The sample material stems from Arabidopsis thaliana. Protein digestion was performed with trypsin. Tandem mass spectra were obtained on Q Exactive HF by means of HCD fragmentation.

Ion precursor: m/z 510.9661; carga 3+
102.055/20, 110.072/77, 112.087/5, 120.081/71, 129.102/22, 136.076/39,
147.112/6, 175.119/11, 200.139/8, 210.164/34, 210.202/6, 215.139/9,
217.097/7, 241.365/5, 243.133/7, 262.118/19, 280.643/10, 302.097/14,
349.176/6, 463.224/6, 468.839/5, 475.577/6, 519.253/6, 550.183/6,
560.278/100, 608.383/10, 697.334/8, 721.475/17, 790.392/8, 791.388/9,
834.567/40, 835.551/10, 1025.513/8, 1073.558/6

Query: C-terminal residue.
Arginine, R.

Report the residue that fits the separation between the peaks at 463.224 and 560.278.
Spacing 97.054 -> proline (P), residue mass 97.053.

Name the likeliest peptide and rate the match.
RPLLQLLHPNSSR - secure

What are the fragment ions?
175.119 y1 | 463.224 y4 | 560.278 y5 | 280.643 y5²⁺ | 697.334 y6 | 349.176 y6²⁺ | 608.383 b5 | 721.475 b6 | 834.567 b7 | 110.072 immonium H | 112.087 immonium R-NH3

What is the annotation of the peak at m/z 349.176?
It is y6²⁺ at m/z 349.176: the last 6 residues (HPNSSR), charge 2+.